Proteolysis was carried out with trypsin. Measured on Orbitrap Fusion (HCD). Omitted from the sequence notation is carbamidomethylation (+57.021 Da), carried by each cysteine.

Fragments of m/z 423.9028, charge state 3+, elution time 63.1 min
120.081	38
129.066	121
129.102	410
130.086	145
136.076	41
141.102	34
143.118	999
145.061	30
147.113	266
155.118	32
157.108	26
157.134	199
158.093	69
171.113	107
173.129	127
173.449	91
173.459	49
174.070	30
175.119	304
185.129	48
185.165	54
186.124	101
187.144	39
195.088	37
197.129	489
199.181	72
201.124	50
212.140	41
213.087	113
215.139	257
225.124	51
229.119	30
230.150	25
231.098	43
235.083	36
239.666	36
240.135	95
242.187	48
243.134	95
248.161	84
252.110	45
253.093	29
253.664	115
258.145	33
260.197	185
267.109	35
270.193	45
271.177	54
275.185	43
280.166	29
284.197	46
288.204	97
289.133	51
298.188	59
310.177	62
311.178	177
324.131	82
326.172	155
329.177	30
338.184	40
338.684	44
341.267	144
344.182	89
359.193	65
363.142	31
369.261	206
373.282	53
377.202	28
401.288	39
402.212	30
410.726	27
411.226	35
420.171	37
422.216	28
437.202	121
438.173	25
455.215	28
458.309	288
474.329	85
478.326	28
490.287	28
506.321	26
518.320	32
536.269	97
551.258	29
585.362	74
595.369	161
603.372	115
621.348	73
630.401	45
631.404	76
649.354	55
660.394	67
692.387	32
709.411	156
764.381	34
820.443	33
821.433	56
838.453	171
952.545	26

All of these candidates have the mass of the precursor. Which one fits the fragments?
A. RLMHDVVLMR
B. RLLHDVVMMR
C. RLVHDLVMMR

C, namely RLVHDLVMMR. Match counts for b and y ions: 4 for A, 4 for B and 11 for C.

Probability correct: 99%
Explained peaks:
y1-18	157.108
y1-17	158.093
y1	175.119
b4(2+)	253.664
b2	270.193
y2-17	289.133
b5(2+)	311.178
a3	341.267
b3	369.261
y3-17	420.171
y3	437.202
a4	478.326
b4	506.321
y4	536.269
b5	621.348
y5	649.354
y6	764.381
Another precursor seems to contribute: GIGSIENHGLIR (3+), giving b2 171.113, y2 288.204, y3 401.288, y4 458.309, y5 595.369, y6 709.411, y7 838.453